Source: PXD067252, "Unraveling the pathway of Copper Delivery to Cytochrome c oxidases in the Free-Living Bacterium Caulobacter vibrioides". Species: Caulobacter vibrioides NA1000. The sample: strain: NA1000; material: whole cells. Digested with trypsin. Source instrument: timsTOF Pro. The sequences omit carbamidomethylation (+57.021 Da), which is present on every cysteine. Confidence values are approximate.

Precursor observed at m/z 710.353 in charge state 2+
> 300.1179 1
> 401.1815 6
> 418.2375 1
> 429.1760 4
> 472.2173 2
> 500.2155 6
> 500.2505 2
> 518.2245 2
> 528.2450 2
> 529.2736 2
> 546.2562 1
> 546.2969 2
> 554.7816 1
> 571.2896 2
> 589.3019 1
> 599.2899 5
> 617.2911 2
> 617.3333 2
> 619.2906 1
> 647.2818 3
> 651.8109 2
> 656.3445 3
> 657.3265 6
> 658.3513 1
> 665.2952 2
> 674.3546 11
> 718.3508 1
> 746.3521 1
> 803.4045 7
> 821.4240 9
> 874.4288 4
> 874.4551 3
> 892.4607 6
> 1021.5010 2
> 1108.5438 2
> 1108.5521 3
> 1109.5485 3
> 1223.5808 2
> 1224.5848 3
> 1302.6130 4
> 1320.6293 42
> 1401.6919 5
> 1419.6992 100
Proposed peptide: unidentified
Precursor neutral mass: 1418.691 Da